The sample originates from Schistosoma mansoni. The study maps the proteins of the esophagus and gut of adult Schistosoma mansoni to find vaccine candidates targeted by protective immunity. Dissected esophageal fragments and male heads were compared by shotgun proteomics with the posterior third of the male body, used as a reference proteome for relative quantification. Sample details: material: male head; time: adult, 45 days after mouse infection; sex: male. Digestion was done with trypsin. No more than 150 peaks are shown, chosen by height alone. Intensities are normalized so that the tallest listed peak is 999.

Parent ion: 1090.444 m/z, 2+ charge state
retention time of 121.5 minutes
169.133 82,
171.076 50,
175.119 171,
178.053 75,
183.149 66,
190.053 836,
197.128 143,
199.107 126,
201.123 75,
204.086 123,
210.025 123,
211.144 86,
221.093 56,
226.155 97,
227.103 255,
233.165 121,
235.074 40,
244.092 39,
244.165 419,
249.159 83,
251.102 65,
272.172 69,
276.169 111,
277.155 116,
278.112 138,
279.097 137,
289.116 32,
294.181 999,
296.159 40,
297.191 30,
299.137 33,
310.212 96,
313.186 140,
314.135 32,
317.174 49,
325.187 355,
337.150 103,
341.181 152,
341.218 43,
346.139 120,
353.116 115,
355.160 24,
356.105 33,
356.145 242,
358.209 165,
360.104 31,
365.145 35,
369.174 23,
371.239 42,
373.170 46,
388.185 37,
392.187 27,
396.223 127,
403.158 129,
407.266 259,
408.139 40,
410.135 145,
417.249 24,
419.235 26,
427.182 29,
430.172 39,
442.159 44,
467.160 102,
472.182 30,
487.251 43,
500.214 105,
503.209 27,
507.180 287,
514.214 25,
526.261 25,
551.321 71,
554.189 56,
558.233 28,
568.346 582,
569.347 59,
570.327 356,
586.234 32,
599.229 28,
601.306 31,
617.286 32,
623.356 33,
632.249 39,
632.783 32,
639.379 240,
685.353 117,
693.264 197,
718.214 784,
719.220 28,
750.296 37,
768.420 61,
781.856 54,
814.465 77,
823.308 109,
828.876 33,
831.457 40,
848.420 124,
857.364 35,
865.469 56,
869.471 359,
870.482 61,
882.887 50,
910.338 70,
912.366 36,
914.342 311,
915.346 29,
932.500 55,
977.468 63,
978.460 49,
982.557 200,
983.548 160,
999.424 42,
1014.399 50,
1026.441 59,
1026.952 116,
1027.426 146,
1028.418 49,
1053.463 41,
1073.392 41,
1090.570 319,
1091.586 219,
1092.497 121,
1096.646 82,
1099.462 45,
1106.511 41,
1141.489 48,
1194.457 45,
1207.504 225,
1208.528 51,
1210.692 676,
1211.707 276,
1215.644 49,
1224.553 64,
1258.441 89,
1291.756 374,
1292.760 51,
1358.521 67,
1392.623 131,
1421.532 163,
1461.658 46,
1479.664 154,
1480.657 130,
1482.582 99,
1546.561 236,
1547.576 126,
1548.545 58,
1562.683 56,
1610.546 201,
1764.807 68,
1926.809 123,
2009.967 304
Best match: [Acetyl]-M[Oxidation]YGGSM[Oxidation]SGKDDEYDYLFK (firm, 99%)
Monoisotopic mass: 2178.8762 Da
Fragment assignments: 294.181 (y2), 190.053 (b1), 570.327 (y4), 407.266 (y3), 1546.561 (b14-CH4SO), 1207.504 (y9), 1610.546 (b14), 1479.664 (y12), 410.135 (b3), 278.112 (internal YGG), 1392.623 (y11), 1480.657 (y12 isotope), 403.158 (b4-CH4SO), 1547.576 (b14-CH4SO isotope), 848.420 (y6), 1092.497 (y8), 346.139 (b3-CH4SO), 685.353 (y5), 277.155 (y2-NH3), 353.116 (b2), 276.169 (y2-H2O), 467.160 (b4), 977.468 (y7), 554.189 (b5), 1461.658 (y12-H2O), 442.159 (internal YDY), 408.139 (internal DEY), 388.185 (internal SGKD), 857.364 (y14++), 365.145 (internal YGGS), 289.116 (b2-CH4SO), 360.104 (internal DDE)